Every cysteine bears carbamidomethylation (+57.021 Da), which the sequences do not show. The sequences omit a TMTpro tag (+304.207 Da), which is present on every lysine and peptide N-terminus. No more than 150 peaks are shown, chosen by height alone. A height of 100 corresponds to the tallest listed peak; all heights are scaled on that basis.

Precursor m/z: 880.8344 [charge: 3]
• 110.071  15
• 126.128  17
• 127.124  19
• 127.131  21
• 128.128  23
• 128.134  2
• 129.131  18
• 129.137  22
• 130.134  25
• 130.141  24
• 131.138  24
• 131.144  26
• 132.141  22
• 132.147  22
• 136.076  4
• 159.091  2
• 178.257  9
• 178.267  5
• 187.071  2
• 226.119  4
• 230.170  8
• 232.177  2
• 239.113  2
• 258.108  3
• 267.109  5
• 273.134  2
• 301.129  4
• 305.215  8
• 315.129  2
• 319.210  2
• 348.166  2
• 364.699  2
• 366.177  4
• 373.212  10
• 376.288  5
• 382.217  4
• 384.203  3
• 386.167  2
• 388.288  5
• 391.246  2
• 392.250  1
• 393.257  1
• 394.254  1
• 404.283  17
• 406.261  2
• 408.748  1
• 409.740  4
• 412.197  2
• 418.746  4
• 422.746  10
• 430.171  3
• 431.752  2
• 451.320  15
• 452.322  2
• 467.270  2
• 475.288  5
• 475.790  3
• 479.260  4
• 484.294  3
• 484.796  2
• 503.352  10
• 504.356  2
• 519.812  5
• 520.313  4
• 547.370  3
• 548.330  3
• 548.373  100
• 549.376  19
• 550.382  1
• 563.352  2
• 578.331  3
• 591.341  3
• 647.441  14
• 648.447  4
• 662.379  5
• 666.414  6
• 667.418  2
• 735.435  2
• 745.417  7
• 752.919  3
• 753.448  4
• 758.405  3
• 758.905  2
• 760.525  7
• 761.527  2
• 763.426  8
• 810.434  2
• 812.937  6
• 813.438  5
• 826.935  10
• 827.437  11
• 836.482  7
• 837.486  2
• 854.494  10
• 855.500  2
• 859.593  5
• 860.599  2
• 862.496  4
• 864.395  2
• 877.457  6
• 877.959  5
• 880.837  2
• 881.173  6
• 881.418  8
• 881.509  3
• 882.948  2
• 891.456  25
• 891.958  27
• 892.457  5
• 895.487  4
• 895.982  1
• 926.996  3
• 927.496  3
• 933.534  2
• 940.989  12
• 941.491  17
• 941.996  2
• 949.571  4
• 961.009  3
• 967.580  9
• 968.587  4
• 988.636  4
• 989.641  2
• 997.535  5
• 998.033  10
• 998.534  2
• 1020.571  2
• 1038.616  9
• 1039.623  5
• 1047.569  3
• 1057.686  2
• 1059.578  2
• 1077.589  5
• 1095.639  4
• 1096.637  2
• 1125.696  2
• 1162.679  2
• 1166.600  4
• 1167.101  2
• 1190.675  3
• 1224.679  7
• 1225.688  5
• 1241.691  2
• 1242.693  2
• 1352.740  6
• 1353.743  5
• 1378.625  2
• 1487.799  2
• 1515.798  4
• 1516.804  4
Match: VVYSTLAGEQYHEVLVPK (near certain, 99%)
Modified residues: only the fixed ones
Bonds covered: 17 of 17
From protein: Tenascin-R (Tnr, Q8BYI9)
Location: 626-643
Species: Mus musculus
Order not fixed by the main ion series: none
Ion assignments:
451.320 y1+ +K
548.373 y2+ +P
647.441 y3+ +V
760.525 y4+ +L
859.593 y5+ +V
988.636 y6+ +E
1125.696 y7+ +H
563.352 y7++
404.283 b1+ +V
503.352 b2+ +V
666.414 b3+ +Y
753.448 b4+ +S
854.494 b5+ +T
967.580 b6+ +L
1038.616 b7+ +A
1095.639 b8+ +G
1224.679 b9+ +E
1352.740 b10+ +Q
1515.798 b11+ +Y
826.935 b12++ +H
891.456 b13++ +E
940.989 b14++ +V
997.535 b15++ +L
735.435 b4-H2O+
836.482 b5-H2O+
949.571 b6-H2O+
882.948 b13-NH3++
376.288 a1+
1487.799 a11+
880.837 prec+++
187.071 int GE
239.113 int HE-CO
258.108 int EQ
267.109 int HE
273.134 int YH-CO
301.129 int YH
315.129 int GEQ
348.166 int HEV-H2O
366.177 int HEV
386.167 int AGEQ
430.171 int YHE
479.260 int HEVL
110.071 imm H
136.076 imm Y
305.215 intact tag
126.128 tag reporter
127.124 tag reporter
127.131 tag reporter
128.128 tag reporter
128.134 tag reporter
129.131 tag reporter
129.137 tag reporter
130.134 tag reporter
130.141 tag reporter
131.138 tag reporter
131.144 tag reporter
132.141 tag reporter
132.147 tag reporter
452.322 y1+ iso1
504.356 b2+ iso1
549.376 y2+ iso1
550.382 y2+ iso2
648.447 y3+ iso1
667.418 b3+ iso1
761.527 y4+ iso1
827.437 b12++ iso1
837.486 b5-H2O+ iso1
855.500 b5+ iso1
860.599 y5+ iso1
891.958 b13++ iso1
892.457 b13++ iso2
941.491 b14++ iso1
941.996 b14++ iso2
968.587 b6+ iso1
989.641 y6+ iso1
998.033 b15++ iso1
998.534 b15++ iso2
1039.623 b7+ iso1
1096.637 b8+ iso1
1225.688 b9+ iso1
1353.743 b10+ iso1
1516.804 b11+ iso1

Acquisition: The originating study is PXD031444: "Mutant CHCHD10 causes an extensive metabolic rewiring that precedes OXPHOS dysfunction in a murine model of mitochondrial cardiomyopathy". The origin of the sample is Mus musculus. The enzyme used for digestion was trypsin. The peptide ions were fragmented by HCD; the mass spectrometer was Orbitrap Fusion Lumos.